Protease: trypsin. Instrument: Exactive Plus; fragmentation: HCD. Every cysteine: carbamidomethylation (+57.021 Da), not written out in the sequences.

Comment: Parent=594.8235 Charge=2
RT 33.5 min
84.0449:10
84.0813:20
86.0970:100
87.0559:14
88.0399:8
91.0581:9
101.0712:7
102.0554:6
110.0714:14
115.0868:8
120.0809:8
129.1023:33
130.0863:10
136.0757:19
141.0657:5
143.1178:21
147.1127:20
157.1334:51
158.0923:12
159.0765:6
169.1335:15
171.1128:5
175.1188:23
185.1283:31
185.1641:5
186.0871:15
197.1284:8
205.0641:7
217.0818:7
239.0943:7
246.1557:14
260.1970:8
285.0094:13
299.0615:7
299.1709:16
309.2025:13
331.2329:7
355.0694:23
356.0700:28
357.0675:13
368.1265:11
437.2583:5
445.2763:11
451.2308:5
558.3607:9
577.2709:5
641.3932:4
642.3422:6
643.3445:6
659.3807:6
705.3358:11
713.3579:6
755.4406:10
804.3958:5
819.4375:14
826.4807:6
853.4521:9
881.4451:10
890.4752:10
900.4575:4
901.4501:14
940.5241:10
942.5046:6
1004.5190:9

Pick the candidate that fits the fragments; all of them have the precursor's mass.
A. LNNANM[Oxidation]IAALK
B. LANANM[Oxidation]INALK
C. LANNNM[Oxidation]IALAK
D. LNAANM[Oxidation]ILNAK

It's B: LANANM[Oxidation]INALK. Matched b and y ions stand at 3 for A, 10 for B, 6 for C and 6 for D.

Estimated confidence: confident, 99%
Assignments: y1 147.11, y2 260.20, y3 331.23, y4 445.28, y5 558.36, y7 819.44, y8 890.48, y9 1004.52, b2 185.13, b3 299.17, y1-H2O 129.10, y1-NH3 130.09, y6-CH4SO 641.39, y7-CH4SO 755.44, y8-CH4SO 826.48, y9-CH4SO 940.52, a2 157.13, immonium K-NH3 84.08, immonium L/I 86.10, immonium N 87.06